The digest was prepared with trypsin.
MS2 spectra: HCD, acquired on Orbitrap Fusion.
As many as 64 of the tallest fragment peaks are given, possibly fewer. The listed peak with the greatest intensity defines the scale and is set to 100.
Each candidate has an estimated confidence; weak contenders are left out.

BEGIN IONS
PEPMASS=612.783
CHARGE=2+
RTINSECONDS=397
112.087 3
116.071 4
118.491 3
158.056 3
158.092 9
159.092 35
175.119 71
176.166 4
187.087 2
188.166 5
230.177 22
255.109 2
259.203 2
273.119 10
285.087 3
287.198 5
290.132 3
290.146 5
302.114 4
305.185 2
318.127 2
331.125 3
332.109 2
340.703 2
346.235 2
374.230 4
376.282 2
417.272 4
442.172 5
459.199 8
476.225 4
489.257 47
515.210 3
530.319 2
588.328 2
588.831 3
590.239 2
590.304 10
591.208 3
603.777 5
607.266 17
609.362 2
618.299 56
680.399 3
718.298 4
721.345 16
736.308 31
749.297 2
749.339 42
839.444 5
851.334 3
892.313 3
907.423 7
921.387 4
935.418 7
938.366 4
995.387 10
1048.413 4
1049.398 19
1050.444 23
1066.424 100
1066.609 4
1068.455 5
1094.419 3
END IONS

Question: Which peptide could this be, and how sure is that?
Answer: [TMT6plex]-GSDEMWDR
How sure: firm, 99%
Alternatives: none close

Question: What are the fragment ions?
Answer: 175.119 (y1) | 618.299 (b4) | 749.339 (b5) | 159.092 (Imm-W) | 736.308 (y5) | 1050.444 (b7) | 607.266 (y4) | 273.119 (y2-NH3) | 158.092 (y1-NH3) | 459.199 (y3-NH3) | 935.418 (b6) | 907.423 (a6) | 290.146 (y2) | 603.777 (parent-H2O^2) | 476.225 (y3) | 938.366 (y7) | 302.114 (int WD) | 718.298 (y5-H2O) | 112.087 (Imm-R-NH3) | 290.132 (int MW-CO) | 851.334 (y6) | 318.127 (int MW) | 332.109 (int SDE) | 590.239 (y4-NH3)

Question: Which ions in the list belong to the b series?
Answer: b4, b5, b6 and b7.

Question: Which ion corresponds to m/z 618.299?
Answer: The peak at m/z 618.299 comes from b4, that is, the first 4 residues (GSDE), charge 1+.

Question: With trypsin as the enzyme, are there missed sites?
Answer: None present.